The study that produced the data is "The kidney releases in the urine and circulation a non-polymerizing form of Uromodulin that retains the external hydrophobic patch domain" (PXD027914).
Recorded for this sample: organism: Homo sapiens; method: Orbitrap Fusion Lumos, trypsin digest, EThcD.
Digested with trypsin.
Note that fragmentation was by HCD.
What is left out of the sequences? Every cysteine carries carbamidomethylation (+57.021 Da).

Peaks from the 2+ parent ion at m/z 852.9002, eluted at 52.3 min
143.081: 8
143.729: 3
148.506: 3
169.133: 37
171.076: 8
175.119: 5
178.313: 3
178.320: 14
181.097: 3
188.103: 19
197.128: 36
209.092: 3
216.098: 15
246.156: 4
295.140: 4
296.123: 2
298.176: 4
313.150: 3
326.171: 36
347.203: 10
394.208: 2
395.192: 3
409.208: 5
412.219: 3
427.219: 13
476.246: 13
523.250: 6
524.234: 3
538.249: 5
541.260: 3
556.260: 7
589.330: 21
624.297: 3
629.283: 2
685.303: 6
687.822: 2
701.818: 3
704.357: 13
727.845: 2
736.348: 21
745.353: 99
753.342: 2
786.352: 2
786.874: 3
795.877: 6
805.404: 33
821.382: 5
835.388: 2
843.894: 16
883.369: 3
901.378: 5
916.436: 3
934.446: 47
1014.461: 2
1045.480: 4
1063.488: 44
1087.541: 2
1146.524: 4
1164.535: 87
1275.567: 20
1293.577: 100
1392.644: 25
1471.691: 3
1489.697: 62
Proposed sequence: NTPVETEETDIETAR 0.99
Elemental formula: C69H113N19O31; Backbone bonds with an ion: 14 of 14; Observed mass: 1703.786 Da; Order taken from the database: none
Ion assignments:
ion	m/z
internal-PV-CO	169.13
y1	175.12
a2	188.10
internal-PV	197.13
b2	216.10
y2	246.16
b3-H2O	295.14
b3-NH3	296.12
internal-TPV	298.18
b3	313.15
internal-PVE	326.17
y3	347.20
b4-H2O	394.21
b4-NH3	395.19
b4	412.22
internal-TPVE	427.22
y4	476.25
b5-H2O	523.25
b5-NH3	524.23
b5	541.26
internal-PVETE	556.26
y5	589.33
b6-H2O	624.30
internal-PVETEE	685.30
y12-H2O^2	687.82
y6	704.36
y13-H2O^2	736.35
y13^2	745.35
b7-H2O	753.34
y14-H2O^2	786.87
y14^2	795.88
y7	805.40
prec-H2O^2	843.89
b8-NH3	883.37
y8-H2O	916.44
y8	934.45
y9-H2O	1045.48
y9	1063.49
y10-H2O	1146.52
y10	1164.54
y11-H2O	1275.57
y11	1293.58
y12	1392.64
y13-H2O	1471.69
y13	1489.70